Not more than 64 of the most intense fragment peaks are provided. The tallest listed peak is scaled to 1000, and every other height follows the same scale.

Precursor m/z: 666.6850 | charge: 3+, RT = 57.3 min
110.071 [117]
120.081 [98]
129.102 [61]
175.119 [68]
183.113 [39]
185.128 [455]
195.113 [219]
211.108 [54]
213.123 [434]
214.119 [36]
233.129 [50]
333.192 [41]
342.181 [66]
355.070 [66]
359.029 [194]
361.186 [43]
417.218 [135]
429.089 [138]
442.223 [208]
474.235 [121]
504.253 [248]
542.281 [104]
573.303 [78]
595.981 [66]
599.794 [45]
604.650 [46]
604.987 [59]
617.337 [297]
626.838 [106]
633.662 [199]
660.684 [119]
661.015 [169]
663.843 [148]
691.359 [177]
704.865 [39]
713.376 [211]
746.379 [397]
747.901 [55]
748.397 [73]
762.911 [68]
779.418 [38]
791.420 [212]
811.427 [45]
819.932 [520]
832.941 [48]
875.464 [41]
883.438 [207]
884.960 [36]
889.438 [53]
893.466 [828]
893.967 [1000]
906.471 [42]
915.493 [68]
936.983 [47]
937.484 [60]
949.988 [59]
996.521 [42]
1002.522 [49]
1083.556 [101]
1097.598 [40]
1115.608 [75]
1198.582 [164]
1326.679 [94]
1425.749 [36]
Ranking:
1) (+26.02)-VSFGGVVKDSLHELSGGQR: 80%
Observed mass: 1997.033 Da
Fragment assignments: 893.967: y17++ iso1; 893.466: y17++; 819.932: b16++; 185.128: a2; 213.123: b2; 746.379: y7; 617.337: y6; 504.253: y5; 195.113: b2-H2O; 791.420: b15++; 713.376: y13++; 442.223: y8++; 883.438: y8; 691.359: b13++; 661.015: p-NH3+++; 1198.582: y11; 663.843: y12++; 417.218: b4; 474.235: b5; 660.684: p-H2O+++; 110.071: imm H; 626.838: b12++; 542.281: y10++; 1083.556: y10; 120.081: imm F; 1326.679: y12; 573.303: b6; 1115.608: b11; 748.397: b14++ iso1; 915.493: b9; 762.911: y14++; 175.119: y1; 342.181: b3-H2O; 595.981: y17+++; 937.484: y18++ iso1; 747.901: b14++; 1002.522: b10; 936.983: y18++; 599.794: y11++; 361.186: int(FGGV); 996.521: y9; 1097.598: b11-H2O; 704.865: y13-NH3++; 1425.749: y13; 884.960: y17-NH3++; 214.119: int(GGV)

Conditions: Material from Caenorhabditis elegans was analysed. Experimental condition: treatment: BS3 cross-linking; dose: 0.5 mM BS3; extract: in-gel trypsin digest of cross-linked bands. Digested with trypsin. Which instrument? Orbitrap Ascend.